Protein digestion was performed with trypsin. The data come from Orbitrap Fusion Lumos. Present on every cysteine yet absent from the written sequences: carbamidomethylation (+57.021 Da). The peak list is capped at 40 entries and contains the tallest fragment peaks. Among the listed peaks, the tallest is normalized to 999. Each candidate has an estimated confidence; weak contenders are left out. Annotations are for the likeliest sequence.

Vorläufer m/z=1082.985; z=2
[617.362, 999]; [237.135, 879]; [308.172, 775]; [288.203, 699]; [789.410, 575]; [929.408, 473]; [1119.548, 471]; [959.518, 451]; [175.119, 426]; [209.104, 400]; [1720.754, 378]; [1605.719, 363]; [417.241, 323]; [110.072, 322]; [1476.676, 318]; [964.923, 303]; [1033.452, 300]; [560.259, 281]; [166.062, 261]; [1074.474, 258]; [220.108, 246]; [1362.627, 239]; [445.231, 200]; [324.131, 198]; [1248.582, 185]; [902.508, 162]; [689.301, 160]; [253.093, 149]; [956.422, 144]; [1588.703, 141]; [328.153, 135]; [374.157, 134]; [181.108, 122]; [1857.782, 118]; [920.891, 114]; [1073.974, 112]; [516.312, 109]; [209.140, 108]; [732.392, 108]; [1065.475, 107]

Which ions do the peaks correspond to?
175.119	y1
288.203	y2
516.312	y4
617.362	y5
732.392	y6
789.410	y7
959.518	y9
1119.548	y10
1248.582	y11
1362.627	y12
1476.676	y13
1605.719	y14
1720.754	y15
929.408	y16^2
964.923	y17^2
1033.452	y18^2
237.135	b2
308.172	b3
445.231	b4
560.259	b5
689.301	b6
1588.703	y14-NH3
920.891	y16-NH3^2
209.140	a2
1073.974	parent-H2O^2
1074.474	parent-NH3^2
181.108	internal HA-CO
209.104	internal HA
253.093	internal HD
324.131	internal AHD
110.072	immonium H

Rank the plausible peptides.
VHAHDENNECGIGDTVEIR (prob. 99%)

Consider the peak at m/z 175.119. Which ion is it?
Peak m/z 175.119 -> y1: the last residue (R), charge 1+.

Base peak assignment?
The peak at m/z 617.362 comes from y5, that is, the last 5 residues (TVEIR), charge 1+.